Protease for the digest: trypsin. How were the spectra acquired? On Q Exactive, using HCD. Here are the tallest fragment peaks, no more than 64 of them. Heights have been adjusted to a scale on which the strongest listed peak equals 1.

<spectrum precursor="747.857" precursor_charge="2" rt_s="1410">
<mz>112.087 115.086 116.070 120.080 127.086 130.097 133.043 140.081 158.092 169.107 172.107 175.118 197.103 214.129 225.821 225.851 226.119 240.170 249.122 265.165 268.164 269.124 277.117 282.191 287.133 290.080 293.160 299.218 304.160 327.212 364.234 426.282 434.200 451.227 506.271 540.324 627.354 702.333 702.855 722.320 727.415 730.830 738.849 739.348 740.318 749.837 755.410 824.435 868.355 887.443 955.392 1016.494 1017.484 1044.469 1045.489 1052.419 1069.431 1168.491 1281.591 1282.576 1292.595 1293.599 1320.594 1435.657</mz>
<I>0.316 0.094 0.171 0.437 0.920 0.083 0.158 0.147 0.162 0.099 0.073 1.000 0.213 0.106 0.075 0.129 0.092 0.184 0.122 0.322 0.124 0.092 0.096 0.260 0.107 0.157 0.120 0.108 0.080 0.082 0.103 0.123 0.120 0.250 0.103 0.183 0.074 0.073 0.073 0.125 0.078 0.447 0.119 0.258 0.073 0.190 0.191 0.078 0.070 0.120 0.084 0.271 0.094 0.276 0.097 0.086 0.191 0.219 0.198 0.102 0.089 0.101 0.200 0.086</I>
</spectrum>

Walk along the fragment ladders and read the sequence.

With a charge of 2+, the precursor at m/z 747.857 amounts to 1493.699 Da as a neutral molecule.

y ladder, starting at 19.018 for water plus a proton, read from the C-terminus:
y1 175.118: +156.100 = R
y2 304.160: +129.042 = E
y3 451.227: +147.067 = F
y ion 868.355: +417.128 = an unassigned stretch
y ion 955.392: +87.037 = S
y ion 1069.431: +114.039 = N
y ion 1168.491: +99.060 = V
y ion 1281.591: +113.100 = L/I
Gap from the last y ion to MH+: 213.12 = R with the terminal +57.02

b ladder as read from the N-terminus, with a proton (1.007) as the base:
b1 214.129: +213.122 = R with the terminal +57.02
b2 327.212: +113.083 = L/I
b3 426.282: +99.070 = V
b4 540.324: +114.042 = N
b5 627.354: +87.030 = S
b6 755.410: +128.056 = Q
b8 1044.469: +289.059 = a mass that would fit C(+57.02) + E
b10 1320.594: +276.125 = a mass that would fit E + F
From: last b ion; to: whole peptide (MH+ - H2O); difference: 156.10 = R

What the steps support is (cam)-RLVNSQ{289.059}FER; they leave the rest open. Each L may be isoleucine.

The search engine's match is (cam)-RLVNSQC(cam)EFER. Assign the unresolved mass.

289.059 Da is C(cam)E, whose residues add up to 289.073.
The whole peptide comes to 1493.705 Da, against 1493.699 measured.

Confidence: good
Ion assignments: 112.087 (imm(R-17)); 120.080 (imm(F)); 133.043 (imm(C(cam))); 158.092 (y(1)-17); 175.118 (y(1)); 214.129 (b(1)); 249.122 (internal-EF-28); 277.117 (internal-EF); 287.133 (y(2)-17); 290.080 (internal-C(cam)E); 299.218 (a(2)); 304.160 (y(2)); 327.212 (b(2)); 426.282 (b(3)); 434.200 (y(3)-17); 451.227 (y(3)); 540.324 (b(4)); 627.354 (b(5)); 727.415 (a(6)); 738.849 (precursor-18^2); 739.348 (precursor-17^2); 755.410 (b(6)); 868.355 (y(6)); 955.392 (y(7)); 1016.494 (a(8)); 1044.469 (b(8)); 1052.419 (y(8)-17); 1069.431 (y(8)); 1168.491 (y(9)); 1281.591 (y(10)); 1292.595 (a(10)); 1293.599 (a(10) 13C); 1320.594 (b(10))